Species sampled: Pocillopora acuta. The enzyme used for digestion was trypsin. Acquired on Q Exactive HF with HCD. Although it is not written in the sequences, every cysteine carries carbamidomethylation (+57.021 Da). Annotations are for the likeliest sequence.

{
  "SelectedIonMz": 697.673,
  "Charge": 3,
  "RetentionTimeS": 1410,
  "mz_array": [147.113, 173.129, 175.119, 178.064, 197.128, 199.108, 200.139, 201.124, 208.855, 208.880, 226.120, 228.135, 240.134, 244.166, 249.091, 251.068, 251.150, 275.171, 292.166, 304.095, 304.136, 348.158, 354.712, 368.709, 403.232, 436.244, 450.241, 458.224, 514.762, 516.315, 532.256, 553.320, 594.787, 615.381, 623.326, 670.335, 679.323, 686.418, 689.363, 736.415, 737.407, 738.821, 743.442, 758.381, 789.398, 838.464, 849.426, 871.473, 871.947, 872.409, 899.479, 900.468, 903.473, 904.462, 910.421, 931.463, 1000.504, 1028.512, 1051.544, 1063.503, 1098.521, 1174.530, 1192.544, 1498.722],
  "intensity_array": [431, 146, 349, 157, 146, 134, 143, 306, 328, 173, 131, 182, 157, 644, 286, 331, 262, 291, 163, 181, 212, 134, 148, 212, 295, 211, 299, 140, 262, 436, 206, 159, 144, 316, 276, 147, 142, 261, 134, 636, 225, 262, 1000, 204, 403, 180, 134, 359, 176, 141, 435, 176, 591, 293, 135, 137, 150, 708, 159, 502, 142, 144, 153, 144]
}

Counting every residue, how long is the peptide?
Length: 18 residues.

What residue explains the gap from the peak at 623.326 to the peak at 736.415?
That is a gap of 113.089, so it matches leucine or isoleucine (L/I) (residue mass 113.084).

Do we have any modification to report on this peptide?
Nope.

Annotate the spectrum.
147.113 = y1 | 275.171 = y3 | 403.232 = y4 | 516.315 = y5 | 615.381 = y6 | 686.418 = y7 | 743.442 = y8 | 903.473 = y9 | 1063.503 = y10 | 532.256 = y10^2 | 1192.544 = y11 | 251.150 = b2 | 623.326 = b5 | 736.415 = b6 | 368.709 = b6^2 | 899.479 = b7 | 450.241 = b7^2 | 1028.512 = b8 | 514.762 = b8^2 | 738.821 = b12^2 | 200.139 = y2-18 | 201.124 = y2-17 | 1174.530 = y11-18 | 228.135 = internal GAV

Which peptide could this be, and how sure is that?
LHRDTLYECCGAVLQGAK
P(correct): 99%

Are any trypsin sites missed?
1 skipped, after R3.